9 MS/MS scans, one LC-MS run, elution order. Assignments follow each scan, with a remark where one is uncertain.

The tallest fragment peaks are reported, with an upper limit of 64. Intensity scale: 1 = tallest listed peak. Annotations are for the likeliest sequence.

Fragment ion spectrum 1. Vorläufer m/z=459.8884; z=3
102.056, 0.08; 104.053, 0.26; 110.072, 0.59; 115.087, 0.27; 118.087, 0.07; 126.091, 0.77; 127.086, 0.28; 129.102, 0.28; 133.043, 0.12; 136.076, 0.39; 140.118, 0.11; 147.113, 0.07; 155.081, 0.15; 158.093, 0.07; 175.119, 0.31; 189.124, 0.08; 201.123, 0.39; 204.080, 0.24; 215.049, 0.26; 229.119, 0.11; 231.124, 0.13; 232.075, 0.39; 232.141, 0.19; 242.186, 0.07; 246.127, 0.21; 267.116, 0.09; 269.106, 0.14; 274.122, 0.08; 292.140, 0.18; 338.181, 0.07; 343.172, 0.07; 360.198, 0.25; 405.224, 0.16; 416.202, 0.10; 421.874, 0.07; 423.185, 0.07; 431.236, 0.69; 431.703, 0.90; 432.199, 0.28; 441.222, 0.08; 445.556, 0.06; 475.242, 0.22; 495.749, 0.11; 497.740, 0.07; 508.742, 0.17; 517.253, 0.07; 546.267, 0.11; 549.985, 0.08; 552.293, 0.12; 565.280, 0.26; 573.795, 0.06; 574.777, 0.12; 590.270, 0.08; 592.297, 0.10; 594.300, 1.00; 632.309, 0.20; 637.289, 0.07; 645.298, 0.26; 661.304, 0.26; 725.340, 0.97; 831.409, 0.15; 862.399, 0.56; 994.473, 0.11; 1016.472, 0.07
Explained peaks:
mz,ion
175.119,y1 +R
338.181,y2 +Y
475.242,y3 +H
590.270,y4 +D
661.304,y5 +A
831.409,y6 +K(ac)
994.473,y7 +Y
497.740,y7^2+
546.267,y8^2+ +P
574.777,y9^2+ +G
229.119,b2 +VE
158.093,y1-17
201.123,a2
102.056,Imm-E
110.072,Imm-H
126.091,Imm-K(ac)-17
136.076,Imm-Y
ID: VEGPYK(ac)ADHYR selected as M+1
Certainty: fairly confident, 90%
Also possible: none found
Calculated monoisotopic mass: 1375.6521 Da | Protein match: Adenosylhomocysteinase (ahcY, Q9KZM1) | Location: 474-484

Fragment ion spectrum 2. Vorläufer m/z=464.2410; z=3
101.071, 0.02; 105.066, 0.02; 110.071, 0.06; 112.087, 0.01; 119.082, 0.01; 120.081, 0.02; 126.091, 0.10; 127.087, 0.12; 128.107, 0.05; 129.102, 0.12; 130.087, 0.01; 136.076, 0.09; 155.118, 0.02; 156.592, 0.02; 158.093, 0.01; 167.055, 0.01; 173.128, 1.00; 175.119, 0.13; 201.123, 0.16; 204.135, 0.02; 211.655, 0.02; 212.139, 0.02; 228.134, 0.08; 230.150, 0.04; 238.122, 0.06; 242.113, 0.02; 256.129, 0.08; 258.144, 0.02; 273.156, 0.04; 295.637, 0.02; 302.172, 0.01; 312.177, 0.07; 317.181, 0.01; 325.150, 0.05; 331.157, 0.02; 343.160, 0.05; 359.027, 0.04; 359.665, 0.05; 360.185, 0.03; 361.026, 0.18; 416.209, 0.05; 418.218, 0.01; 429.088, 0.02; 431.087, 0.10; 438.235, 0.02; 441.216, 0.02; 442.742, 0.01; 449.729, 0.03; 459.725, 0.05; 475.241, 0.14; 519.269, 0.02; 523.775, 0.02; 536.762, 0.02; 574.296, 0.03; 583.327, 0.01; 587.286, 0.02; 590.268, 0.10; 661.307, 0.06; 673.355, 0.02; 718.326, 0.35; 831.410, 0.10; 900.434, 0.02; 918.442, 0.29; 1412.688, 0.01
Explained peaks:
mz,ion
175.119,y1 +R
312.177,y2 +H
156.592,y2^2+
475.241,y3 +Y
238.122,y3^2+
590.268,y4 +D
295.637,y4^2+
661.307,y5 +A
331.157,y5^2+
718.326,y6 +G
359.665,y6^2+
831.410,y7 +L
416.209,y7^2+
918.442,y8 +S
459.725,y8^2+
201.123,b2 +SI
302.172,b3 +T
158.093,y1-17
900.434,y8-18
449.729,b9-17^2+
173.128,a2
230.150,internal-K(ac)S-28
258.144,internal-K(ac)S
110.071,Imm-H
112.087,Imm-R-17
126.091,Imm-K(ac)-17
136.076,Imm-Y
ID: SITK(ac)SLGADYHR selected as M+1
Certainty: fairly confident, 90%
Also possible: none found
Calculated monoisotopic mass: 1388.7048 Da | Protein match: Peptidyl-tRNA hydrolase (pth, Q9K3T8) | Location: 131-142

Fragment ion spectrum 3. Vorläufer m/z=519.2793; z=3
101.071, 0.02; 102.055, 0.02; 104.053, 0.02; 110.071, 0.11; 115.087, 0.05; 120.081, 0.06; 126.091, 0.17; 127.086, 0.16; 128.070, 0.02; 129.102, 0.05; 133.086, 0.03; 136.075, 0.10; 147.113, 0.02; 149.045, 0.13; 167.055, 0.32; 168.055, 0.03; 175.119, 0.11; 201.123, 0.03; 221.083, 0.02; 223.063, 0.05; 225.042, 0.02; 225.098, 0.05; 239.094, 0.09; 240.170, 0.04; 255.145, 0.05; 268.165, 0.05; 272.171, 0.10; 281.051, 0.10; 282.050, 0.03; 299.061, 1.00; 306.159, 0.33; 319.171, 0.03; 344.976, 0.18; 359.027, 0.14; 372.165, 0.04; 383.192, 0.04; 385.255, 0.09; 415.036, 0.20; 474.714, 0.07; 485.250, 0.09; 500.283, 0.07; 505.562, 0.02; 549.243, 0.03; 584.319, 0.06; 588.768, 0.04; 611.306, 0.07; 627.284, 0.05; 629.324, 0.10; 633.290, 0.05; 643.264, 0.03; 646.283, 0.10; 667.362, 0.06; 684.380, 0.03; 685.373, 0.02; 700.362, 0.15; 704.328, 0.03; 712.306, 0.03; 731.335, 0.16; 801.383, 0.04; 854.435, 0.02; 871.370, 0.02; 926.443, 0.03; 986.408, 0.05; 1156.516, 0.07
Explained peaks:
mz,ion
175.119,y1 +R
272.171,y2 +P
385.255,y3 +I
500.283,y4 +D
629.324,y5 +E
700.362,y6 +A
225.098,b2 +HS
372.165,b3 +F
485.250,b4 +L
584.319,b5 +V
685.373,b6 +T
255.145,y2-17
306.159,y5-18^2+
667.362,b6-18
102.055,Imm-E
110.071,Imm-H
120.081,Imm-F
126.091,Imm-K(ac)-17
ID: HSFLVTK(ac)AEDIPR selected as M+1
Certainty: fairly confident, 90%
Also possible: none found
Calculated monoisotopic mass: 1553.8202 Da | Protein match: Acetolactate synthase (ilvB, Q9Z567) | Location: 149-161

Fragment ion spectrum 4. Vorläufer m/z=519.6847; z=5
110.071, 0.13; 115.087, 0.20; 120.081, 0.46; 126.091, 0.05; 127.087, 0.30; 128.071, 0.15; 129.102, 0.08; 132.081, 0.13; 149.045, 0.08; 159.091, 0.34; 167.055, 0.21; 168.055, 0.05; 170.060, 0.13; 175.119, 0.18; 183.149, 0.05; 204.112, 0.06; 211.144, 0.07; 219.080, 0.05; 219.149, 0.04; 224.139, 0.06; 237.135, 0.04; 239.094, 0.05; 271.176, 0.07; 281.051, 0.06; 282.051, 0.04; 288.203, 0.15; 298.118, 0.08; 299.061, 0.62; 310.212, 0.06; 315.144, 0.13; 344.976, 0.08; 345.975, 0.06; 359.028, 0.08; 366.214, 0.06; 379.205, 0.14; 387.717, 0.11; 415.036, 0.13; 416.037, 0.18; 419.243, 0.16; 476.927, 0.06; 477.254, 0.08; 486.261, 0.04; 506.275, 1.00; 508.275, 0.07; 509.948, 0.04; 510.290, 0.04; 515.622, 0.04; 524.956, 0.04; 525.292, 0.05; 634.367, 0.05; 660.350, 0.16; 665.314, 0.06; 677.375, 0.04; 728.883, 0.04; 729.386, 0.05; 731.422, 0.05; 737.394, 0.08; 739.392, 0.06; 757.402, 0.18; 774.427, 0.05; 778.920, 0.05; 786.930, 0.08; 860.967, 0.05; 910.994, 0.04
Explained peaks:
mz,ion
175.119,y1 +R
288.203,y2 +L
419.243,y3 +M
506.275,y4 +S
634.367,y5 +K
731.422,y6 +P
366.214,y6^2+
315.144,b2 +WQ
665.314,b5 +VHN
271.176,y2-17
298.118,b2-17
310.212,internal-PLV
110.071,Imm-H
120.081,Imm-F
126.091,Imm-K(ac)-17
159.091,Imm-W
ID: WQVHNPHHK(ac)PLVVFTPKSMLR selected as M+1
Certainty: leaning, 75%
Also possible: WQVHNPHHKPLVVFTPK(ac)SMLR selected as M+1 (doubtful, 15%)
These differ only in where the modification sits.
Protein match: Multifunctional 2-oxoglutarate metabolism enzyme (SCO5281, Q9FBR4) | Location: 1096-1116

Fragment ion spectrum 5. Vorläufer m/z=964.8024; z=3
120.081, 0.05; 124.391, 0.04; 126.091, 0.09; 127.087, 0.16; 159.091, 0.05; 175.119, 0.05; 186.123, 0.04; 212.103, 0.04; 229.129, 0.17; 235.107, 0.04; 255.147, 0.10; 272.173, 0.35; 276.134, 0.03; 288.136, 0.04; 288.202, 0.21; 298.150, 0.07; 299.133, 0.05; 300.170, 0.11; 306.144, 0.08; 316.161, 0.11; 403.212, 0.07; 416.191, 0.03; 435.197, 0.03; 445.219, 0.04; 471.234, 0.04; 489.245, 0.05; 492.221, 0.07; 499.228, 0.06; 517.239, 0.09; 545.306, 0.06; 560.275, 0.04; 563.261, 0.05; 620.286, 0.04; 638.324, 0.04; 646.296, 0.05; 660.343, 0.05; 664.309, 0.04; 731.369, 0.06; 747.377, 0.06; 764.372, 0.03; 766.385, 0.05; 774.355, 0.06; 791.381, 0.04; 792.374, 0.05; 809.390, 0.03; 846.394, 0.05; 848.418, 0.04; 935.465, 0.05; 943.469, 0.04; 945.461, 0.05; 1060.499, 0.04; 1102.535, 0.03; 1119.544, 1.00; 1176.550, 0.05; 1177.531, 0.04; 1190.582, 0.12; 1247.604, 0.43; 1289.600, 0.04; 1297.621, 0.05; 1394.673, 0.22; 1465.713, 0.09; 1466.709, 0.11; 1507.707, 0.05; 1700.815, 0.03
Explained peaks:
mz,ion
175.119,y1 +R
288.202,y2 +I
545.306,y5 +AAD
660.343,y6 +D
731.369,y7 +A
846.394,y8 +D
945.461,y9 +V
1060.499,y10 +D
1289.600,y13 +GTA
1507.707,y15 +AF
1176.550,y23^2+
300.170,b2 +WL
638.324,b5-18
272.173,a2
276.134,internal-AFG
288.136,internal-FGT-18
306.144,internal-FGT
120.081,Imm-F
126.091,Imm-K(ac)-17
159.091,Imm-W
ID: WLAK(ac)N(deam)GEGVHHIAFGTADVDADAADIR
Certainty: fairly confident, 90%
Also possible: none found
Calculated monoisotopic mass: 2891.3838 Da | Protein match: VOC domain-containing protein (SCO5398, Q9L2C2) | Location: 74-100

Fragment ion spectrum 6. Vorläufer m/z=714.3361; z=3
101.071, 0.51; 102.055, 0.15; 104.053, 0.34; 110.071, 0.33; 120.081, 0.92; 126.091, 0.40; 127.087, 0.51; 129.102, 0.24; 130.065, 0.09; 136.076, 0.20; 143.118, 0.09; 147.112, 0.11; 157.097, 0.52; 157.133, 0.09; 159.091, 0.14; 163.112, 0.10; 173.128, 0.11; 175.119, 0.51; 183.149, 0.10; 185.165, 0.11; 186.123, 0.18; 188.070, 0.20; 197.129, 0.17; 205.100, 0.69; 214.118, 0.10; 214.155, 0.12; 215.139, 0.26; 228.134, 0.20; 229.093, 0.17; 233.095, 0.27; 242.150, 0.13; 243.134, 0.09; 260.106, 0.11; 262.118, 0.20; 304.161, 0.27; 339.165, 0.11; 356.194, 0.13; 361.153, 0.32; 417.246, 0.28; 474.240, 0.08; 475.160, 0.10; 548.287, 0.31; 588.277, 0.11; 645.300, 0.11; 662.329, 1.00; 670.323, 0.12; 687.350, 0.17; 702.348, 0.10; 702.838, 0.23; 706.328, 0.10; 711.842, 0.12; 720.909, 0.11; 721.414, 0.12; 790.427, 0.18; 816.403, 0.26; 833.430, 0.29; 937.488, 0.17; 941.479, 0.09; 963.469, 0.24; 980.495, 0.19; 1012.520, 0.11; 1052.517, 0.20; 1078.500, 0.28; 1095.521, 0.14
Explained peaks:
mz,ion
175.119,y1 +R
304.161,y2 +E
417.246,y3 +L
548.287,y4 +M
662.329,y5 +N
833.430,y6 +K(carb)
980.495,y7 +F
1095.521,y8 +D
233.095,b2 +TM
361.153,b3 +Q
474.240,b4 +L
588.277,b5 +N
687.350,b6 +V
645.300,y5-17
816.403,y6-17
963.469,y7-17
1078.500,y8-17
670.323,b6-17
205.100,a2
129.102,internal-VG-28
157.097,internal-VG
186.123,internal-NV-28
214.118,internal-NV
214.155,internal-QL-28
215.139,internal-LE-28
228.134,internal-LN
229.093,internal-GGN
242.150,internal-QL
243.134,internal-LE
260.106,internal-MQ
356.194,internal-QLN
101.071,Imm-Q
102.055,Imm-E
104.053,Imm-M
120.081,Imm-F
ID: TMQLNVGGNMDFK(carb)NMLER
Certainty: fairly confident, 90%
Also possible: none found
Calculated monoisotopic mass: 2139.9864 Da | Protein match: Myo-inositol-1-phosphate synthase GAPDH-like domain-containing protein (SCO3899, Q9X8T5) | Location: 213-230

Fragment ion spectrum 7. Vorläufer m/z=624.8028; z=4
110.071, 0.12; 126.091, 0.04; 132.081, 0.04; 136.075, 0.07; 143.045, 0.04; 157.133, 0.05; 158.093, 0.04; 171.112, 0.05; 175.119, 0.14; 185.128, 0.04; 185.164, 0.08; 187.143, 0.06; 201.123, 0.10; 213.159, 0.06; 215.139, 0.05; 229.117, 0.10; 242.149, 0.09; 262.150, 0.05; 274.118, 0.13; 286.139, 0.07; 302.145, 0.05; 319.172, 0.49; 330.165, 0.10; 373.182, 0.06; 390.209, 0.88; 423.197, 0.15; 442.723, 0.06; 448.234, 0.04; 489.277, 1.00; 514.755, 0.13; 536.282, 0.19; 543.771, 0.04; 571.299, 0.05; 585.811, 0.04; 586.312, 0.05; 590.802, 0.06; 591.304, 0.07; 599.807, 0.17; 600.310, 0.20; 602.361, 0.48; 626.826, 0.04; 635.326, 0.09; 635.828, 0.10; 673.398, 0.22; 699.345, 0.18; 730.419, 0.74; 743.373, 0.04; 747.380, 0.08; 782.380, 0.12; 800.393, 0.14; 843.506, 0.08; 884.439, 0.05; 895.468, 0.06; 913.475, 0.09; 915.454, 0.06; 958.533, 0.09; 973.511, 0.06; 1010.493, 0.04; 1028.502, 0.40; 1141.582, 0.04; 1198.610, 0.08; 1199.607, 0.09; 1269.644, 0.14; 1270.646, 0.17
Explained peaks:
mz,ion
175.119,y1 +R
448.234,y3 +LC(cam)
747.380,y6 +GEI
884.439,y7 +H
442.723,y7^2+
915.454,y15^2+
158.093,y1-17
274.118,a2
110.071,Imm-H
126.091,Imm-K(ac)-17
ID: DWGK(ac)HPESWFSVLHGEILC(cam)R selected as M+1
Certainty: tentative, 55%
Also possible: something else (tentative, 45%)

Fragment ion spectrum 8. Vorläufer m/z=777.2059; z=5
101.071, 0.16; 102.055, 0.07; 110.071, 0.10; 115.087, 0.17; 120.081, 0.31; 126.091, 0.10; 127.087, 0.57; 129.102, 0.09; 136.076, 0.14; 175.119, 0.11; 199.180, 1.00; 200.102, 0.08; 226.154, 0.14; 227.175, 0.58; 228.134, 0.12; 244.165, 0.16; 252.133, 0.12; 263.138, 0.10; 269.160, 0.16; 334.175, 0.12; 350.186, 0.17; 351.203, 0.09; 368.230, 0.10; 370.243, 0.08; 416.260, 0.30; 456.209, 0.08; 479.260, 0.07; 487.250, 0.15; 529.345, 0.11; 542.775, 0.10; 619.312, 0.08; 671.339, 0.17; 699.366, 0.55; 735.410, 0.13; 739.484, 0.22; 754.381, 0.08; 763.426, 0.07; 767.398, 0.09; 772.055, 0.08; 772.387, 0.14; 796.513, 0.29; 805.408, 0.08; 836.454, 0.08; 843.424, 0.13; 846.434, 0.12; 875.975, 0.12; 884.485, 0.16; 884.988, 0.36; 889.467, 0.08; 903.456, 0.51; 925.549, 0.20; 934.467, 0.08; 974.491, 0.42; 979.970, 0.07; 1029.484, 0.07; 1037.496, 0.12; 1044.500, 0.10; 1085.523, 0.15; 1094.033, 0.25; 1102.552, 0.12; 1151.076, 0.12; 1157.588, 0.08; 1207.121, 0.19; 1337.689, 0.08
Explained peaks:
mz,ion
244.165,y2 +PK
699.366,y7
350.186,y7^2+
846.434,y8 +F
903.456,y9 +G
974.491,y10 +A
1102.552,y11 +Q
227.175,b2 +LL
1157.588,b21^2+
772.055,b21^3+
1207.121,b22^2+ +V
129.102,y1-18
226.154,y2-18
1085.523,y11-17
542.775,y11-18^2+
199.180,a2
200.102,internal-QA
228.134,internal-VQ
263.138,internal-VY
456.209,internal-PADAT
101.071,Imm-Q
110.071,Imm-H
120.081,Imm-F
126.091,Imm-K(ac)-17
136.076,Imm-Y
772.387,b21^3+ isotope
ID: LLLDGLADHWSLDGLTHHVYGVPK(ac)VQAGFPADATPK selected as M+1
Certainty: fairly confident, 90%
Also possible: none found
Calculated monoisotopic mass: 3879.9948 Da | Protein match: Lysine--tRNA ligase (lysS, Q9X895) | Location: 497-532

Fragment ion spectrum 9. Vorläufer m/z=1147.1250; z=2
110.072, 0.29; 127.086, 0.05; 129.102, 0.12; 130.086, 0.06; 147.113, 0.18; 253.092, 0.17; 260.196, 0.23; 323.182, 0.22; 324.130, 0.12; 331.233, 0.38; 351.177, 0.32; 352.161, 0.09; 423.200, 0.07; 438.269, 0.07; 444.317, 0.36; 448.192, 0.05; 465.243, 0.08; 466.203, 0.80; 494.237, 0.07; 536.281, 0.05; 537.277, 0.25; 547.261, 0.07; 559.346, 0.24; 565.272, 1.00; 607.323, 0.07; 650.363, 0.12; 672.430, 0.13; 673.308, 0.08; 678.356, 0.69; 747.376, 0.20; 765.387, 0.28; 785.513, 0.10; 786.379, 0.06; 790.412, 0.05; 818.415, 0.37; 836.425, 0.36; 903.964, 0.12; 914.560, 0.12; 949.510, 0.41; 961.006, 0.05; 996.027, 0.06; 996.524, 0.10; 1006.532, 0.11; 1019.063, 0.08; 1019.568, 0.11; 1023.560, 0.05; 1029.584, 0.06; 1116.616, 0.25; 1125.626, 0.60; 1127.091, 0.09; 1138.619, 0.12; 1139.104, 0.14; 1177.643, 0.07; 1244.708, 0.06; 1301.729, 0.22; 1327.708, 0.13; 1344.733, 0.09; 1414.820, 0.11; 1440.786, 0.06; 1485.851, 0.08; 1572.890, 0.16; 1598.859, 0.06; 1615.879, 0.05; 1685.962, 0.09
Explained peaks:
mz,ion
147.113,y1 +K
260.196,y2 +L
331.233,y3 +A
444.317,y4 +I
559.346,y5 +D
672.430,y6 +L
785.513,y7 +L
914.560,y8 +E
1029.584,y9 +D
1116.616,y10 +S
1344.733,y12 +GK(carb)
1615.879,y15 +SAL
351.177,b4
466.203,b5 +D
565.272,b6 +V
678.356,b7 +L
765.387,b8 +S
836.425,b9 +A
949.510,b10 +L
1006.532,b11 +G
1177.643,b12 +K(carb)
129.102,y1-18
130.086,y1-17
1327.708,y12-17
1440.786,y13-17
1598.859,y15-17
448.192,b5-18
547.261,b6-18
747.376,b8-18
818.415,b9-18
323.182,a4
537.277,a6
650.363,a7
1138.619,p-17^2+
253.092,internal-HD
324.130,internal-AHD
352.161,internal-HDV
423.200,internal-AHDV
465.243,internal-HDVL
110.072,Imm-H
ID: AAAHDVLSALGK(carb)SDELLDIALK
Certainty: fairly confident, 90%
Also possible: none found
Calculated monoisotopic mass: 2292.2325 Da | Protein match: Citrate synthase (citA, Q9R339) | Location: 322-343

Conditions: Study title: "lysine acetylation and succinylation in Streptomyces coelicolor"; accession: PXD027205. Organism: Streptomyces coelicolor. Sample conditions: strain: M145; material: mycelium cells; medium: TSB with 50 mM glucose; time: log phase, 2 days. The protein sample was treated with trypsin for digestion. The instrument in this experiment was Q Exactive HF-X; ions were fragmented by HCD.